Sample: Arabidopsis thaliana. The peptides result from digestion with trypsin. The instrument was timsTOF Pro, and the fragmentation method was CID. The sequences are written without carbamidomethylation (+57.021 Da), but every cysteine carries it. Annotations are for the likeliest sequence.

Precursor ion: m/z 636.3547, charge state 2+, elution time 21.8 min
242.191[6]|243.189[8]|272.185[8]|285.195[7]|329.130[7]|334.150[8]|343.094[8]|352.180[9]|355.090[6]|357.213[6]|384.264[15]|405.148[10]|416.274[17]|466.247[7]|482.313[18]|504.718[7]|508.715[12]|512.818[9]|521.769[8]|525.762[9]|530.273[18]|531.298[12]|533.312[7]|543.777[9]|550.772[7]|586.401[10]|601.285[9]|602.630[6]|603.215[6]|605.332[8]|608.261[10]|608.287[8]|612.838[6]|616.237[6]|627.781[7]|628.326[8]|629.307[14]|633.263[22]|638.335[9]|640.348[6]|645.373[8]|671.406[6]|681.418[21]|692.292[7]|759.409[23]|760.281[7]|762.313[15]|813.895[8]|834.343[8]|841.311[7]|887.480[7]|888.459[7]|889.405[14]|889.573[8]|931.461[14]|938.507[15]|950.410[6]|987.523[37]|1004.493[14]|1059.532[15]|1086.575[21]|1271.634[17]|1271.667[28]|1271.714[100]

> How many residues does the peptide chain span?
Its length is 11 residues.

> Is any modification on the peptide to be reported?
No reportable modification.

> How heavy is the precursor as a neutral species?
In daltons, 1270.695, from (m/z − 1.00728) × 2.

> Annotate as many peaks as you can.
416.274: y3 +IQR, 531.298: y4 +D, 759.409: y6 +VE, 888.459: y7 +E, 987.523: y8 +V, 1086.575: y9 +V, 285.195: b3 +GKV, 384.264: b4 +V, 1271.714: prec

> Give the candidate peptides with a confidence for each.
GKVVEVEDIQR
Est. probability: 99%

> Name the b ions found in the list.
b3 and b4.

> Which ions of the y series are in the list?
y3, y4, y6, y7, y8 and y9.